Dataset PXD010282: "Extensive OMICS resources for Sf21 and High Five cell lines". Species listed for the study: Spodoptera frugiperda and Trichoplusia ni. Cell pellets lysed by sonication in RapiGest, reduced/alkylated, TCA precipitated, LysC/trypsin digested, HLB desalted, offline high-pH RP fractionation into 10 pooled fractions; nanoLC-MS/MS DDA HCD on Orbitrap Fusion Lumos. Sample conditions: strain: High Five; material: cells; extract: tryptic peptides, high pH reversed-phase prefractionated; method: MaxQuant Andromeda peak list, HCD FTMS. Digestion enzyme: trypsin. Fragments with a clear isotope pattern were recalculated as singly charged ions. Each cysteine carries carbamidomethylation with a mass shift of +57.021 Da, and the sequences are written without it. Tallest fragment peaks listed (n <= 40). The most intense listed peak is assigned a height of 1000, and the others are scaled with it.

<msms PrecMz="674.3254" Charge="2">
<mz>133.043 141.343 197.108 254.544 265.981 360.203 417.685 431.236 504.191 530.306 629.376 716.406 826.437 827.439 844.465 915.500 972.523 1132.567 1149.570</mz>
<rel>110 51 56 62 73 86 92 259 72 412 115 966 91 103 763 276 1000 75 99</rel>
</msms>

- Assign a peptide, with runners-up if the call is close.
  - AGSCGAQSVVANAR | high, 99%

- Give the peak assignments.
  [(133.043, "imm(C(cam))"), (360.203, "y(3)"), (431.236, "y(4)"), (504.191, "b(6)"), (530.306, "y(5)"), (629.376, "y(6)"), (716.406, "y(7)"), (827.439, "y(8)-NH3"), (844.465, "y(8)"), (915.500, "y(9)"), (972.523, "y(10)"), (1132.567, "y(11)")]